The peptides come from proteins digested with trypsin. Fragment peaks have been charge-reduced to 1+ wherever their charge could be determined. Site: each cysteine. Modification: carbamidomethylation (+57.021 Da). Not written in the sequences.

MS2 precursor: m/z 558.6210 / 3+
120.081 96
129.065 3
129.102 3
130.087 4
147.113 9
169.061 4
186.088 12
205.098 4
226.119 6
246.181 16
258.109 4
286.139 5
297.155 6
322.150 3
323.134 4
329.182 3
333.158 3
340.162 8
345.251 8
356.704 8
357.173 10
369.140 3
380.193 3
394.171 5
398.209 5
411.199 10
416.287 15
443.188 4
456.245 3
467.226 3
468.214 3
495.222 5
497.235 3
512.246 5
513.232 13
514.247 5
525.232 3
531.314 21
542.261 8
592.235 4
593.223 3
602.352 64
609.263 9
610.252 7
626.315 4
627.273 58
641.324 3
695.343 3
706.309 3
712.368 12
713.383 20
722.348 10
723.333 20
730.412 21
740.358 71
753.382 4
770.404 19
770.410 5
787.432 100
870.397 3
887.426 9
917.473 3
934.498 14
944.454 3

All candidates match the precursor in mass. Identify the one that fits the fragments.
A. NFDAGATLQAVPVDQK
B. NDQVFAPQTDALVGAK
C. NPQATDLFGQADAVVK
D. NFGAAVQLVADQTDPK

C (NPQATDLFGQADAVVK). The b and y ion matches total 1 for A, 1 for B, 16 for C and 1 for D.

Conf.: very strong
Peak labels: 120.081 = Imm-F, 129.102 = y1-H2O, 130.087 = y1-NH3, 147.113 = y1, 186.088 = int(GQ), 205.098 = int(FG), 226.119 = int(PQ), 246.181 = y2, 258.109 = int(ADA), 286.139 = int(DAV), 297.155 = int(PQA), 322.150 = b3-H2O, 323.134 = b3-NH3, 333.158 = int(FGQ), 340.162 = b3, 345.251 = y3, 356.704 = y7-H2O++, 394.171 = b4-NH3, 411.199 = b4, 416.287 = y4, 495.222 = b5-NH3, 512.246 = b5, 513.232 = int(PQATD), 531.314 = y5, 602.352 = y6, 609.263 = b6-H2O, 610.252 = b6-NH3, 626.315 = int(PQATDL), 627.273 = b6, 712.368 = a7, 713.383 = y7-NH3, 722.348 = b7-H2O, 723.333 = b7-NH3, 730.412 = y7, 740.358 = b7, 770.404 = y8-NH3, 787.432 = y8, 870.397 = b8-NH3, 887.426 = b8, 917.473 = y9-NH3, 934.498 = y9, 944.454 = b9